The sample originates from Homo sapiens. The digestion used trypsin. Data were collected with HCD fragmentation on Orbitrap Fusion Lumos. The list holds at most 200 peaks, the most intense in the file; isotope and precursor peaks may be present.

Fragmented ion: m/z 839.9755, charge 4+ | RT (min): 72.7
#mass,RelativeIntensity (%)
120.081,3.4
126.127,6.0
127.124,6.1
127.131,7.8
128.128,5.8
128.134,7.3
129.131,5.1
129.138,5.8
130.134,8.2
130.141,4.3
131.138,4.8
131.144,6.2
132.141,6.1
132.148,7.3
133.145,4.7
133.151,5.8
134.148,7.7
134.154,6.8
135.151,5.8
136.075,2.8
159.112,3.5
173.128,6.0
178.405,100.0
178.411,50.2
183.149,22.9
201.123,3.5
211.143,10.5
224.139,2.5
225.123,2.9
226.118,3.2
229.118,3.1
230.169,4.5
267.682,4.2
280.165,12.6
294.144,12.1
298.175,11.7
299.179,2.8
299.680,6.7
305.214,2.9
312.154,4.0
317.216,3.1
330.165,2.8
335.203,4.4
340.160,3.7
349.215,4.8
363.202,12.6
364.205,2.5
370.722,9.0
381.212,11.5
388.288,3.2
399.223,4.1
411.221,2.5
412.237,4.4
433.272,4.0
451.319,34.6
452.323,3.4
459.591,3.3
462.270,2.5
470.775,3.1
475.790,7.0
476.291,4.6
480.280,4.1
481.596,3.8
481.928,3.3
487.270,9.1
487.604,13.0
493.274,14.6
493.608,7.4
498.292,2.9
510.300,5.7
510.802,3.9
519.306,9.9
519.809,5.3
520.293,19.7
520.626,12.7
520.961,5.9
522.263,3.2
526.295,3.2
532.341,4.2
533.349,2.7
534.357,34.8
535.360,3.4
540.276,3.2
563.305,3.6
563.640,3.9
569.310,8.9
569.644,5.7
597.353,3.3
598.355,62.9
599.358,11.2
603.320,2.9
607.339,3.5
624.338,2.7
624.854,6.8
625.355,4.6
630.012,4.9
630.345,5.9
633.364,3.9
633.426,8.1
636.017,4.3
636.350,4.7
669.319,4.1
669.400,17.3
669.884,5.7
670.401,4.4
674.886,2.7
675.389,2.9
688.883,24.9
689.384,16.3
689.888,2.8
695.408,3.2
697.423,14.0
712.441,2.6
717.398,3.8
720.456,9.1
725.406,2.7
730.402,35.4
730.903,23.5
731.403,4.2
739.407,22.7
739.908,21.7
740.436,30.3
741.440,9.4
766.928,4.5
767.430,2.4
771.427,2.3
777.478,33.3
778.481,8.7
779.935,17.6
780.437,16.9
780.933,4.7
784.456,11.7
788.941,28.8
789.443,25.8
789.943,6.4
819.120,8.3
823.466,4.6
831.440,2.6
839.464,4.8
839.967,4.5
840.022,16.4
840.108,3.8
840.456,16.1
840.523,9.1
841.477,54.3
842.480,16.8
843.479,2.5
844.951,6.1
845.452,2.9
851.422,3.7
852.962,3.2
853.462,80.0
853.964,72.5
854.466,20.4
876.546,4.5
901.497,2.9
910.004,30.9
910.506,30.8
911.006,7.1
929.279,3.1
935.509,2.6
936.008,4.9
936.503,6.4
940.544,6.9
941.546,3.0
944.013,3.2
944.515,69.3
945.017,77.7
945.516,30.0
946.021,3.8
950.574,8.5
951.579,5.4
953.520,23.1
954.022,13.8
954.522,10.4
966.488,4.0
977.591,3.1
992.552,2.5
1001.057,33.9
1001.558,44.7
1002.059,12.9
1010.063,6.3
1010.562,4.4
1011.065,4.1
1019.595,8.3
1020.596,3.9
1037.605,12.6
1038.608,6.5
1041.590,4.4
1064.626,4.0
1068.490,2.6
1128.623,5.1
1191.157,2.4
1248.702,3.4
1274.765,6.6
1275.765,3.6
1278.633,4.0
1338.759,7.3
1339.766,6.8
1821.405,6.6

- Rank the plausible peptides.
  [TMTpro]-QVHAPLSPNQTVEISLPLSTVGSVM[Oxidation]K[TMTpro] 99%

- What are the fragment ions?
    126.127 reporter ion
  127.124 reporter ion
  127.131 reporter ion
  128.128 reporter ion
  128.134 reporter ion
  129.131 reporter ion
  129.138 reporter ion
  130.134 reporter ion
  130.141 reporter ion
  131.138 reporter ion
  131.144 reporter ion
  132.141 reporter ion
  132.148 reporter ion
  133.145 reporter ion
  133.151 reporter ion
  134.148 reporter ion
  134.154 reporter ion
  135.151 reporter ion
  173.128 internal-LS-CO
  183.149 internal-PL-CO
  201.123 internal-LS
  211.143 internal-PL
  229.118 internal-VE
  267.682 y2-CH4SO 2+
  280.165 internal-PLS-H2O
  298.175 internal-PLS
  299.179 internal-PLS M+1
  299.680 y2 2+
  305.214 intact tag
  312.154 internal-TVE-H2O
  317.216 y3-CH4SO 2+
  330.165 internal-TVE
  335.203 b3 2+
  340.160 internal-PNQ
  349.215 y3 2+
  370.722 b4 2+
  399.223 internal-PLST
  412.237 y5-H2O 2+
  433.272 b1
  451.319 y1
  452.323 y1 M+1
  470.775 y6 2+
  475.790 b6 2+
  476.291 b6 2+ M+1
  498.292 internal-PLSTV
  510.300 b7-H2O 2+
  510.802 b7-H2O 2+ M+1
  519.306 b7 2+
  519.809 b7 2+ M+1
  532.341 b2
  533.349 b2 M+1
  534.357 y2-CH4SO
  535.360 y2-CH4SO M+1
  540.276 internal-PNQTV
  598.355 y2
  599.358 y2 M+1
  624.854 b9 2+
  625.355 b9 2+ M+1
  633.426 y3-CH4SO
  669.319 internal-PNQTVE
  669.400 b3
  669.884 y10 2+
  670.401 b3 M+1
  688.883 b10 2+
  689.384 b10 2+ M+1
  689.888 b10 2+ M+2
  697.423 y3
  712.441 a4
  720.456 y4-CH4SO
  730.402 b11-H2O 2+
  730.903 b11-H2O 2+ M+1
  731.403 b11-H2O 2+ M+2
  739.407 b11 2+
  739.908 b11 2+ M+1
  740.436 b4
  741.440 b4 M+1
  777.478 y5-CH4SO
  778.481 y5-CH4SO M+1
  779.935 b12-H2O 2+
  780.437 b12-H2O 2+ M+1
  780.933 b12-H2O 2+ M+2
  784.456 y4
  788.941 b12 2+
  789.443 b12 2+ M+1
  789.943 b12 2+ M+2
  823.466 y5-H2O
  844.951 b13-NH3 2+
  845.452 b13-NH3 2+ M+1
  853.462 b13 2+
  853.964 b13 2+ M+1
  854.466 b13 2+ M+2
  876.546 y6-CH4SO
  901.497 b14-NH3 2+
  910.004 b14 2+
  910.506 b14 2+ M+1
  911.006 b14 2+ M+2
  940.544 y6
  941.546 y6 M+1
  944.515 b15-H2O 2+
  945.017 b15-H2O 2+ M+1
  945.516 b15-H2O 2+ M+2
  946.021 b15-H2O 2+ M+3
  950.574 b6
  951.579 b6 M+1
  953.520 b15 2+
  954.022 b15 2+ M+1
  954.522 b15 2+ M+2
  977.591 y7-CH4SO
  1001.057 b16-H2O 2+
  1001.558 b16-H2O 2+ M+1
  1002.059 b16-H2O 2+ M+2
  1010.063 b16 2+
  1010.562 b16 2+ M+1
  1011.065 b16 2+ M+2
  1019.595 b7-H2O
  1020.596 b7-H2O M+1
  1037.605 b7
  1038.608 b7 M+1
  1041.590 y7
  1064.626 y8-CH4SO
  1128.623 y8
  1248.702 b9
  1274.765 y10-CH4SO
  1275.765 y10-CH4SO M+1
  1338.759 y10
  1339.766 y10 M+1

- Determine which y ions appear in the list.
  y1, y2, y3, y4, y6, y7, y8 and y10.

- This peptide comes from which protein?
  AP-1 complex subunit beta-1 (AP1B1, Q10567), residues 780 to 805.